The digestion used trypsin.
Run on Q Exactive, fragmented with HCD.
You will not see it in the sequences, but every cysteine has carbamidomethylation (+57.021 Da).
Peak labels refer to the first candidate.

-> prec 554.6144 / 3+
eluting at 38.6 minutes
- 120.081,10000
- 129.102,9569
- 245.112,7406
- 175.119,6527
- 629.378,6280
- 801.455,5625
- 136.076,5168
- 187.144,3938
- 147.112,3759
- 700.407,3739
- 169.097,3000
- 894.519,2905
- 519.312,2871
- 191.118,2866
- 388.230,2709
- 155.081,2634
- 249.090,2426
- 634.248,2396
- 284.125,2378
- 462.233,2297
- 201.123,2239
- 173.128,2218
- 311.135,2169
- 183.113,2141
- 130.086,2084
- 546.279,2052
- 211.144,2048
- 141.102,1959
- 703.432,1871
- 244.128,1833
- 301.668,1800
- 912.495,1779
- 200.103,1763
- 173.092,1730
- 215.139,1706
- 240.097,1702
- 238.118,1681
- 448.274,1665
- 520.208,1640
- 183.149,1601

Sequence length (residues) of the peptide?
Number of residues: 15.

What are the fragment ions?
175.12 -> y1, 388.23 -> y3, 629.38 -> y5, 700.41 -> y6, 801.46 -> y7, 249.09 -> b2, 520.21 -> b5, 634.25 -> b6, 912.50 -> y8-NH3

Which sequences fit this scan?
M[+15.9949]TAEANVQTAQINVR
Confidence: 99%

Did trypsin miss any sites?
No site was missed.

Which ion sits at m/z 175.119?
The ion y1 gives the peak at m/z 175.119; it corresponds to the last residue (R), charge 1+.

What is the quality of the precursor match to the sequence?
Using the theoretical m/z of 554.6140, one obtains an error of +0.7 ppm.

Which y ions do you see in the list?
y1, y3, y5, y6 and y7.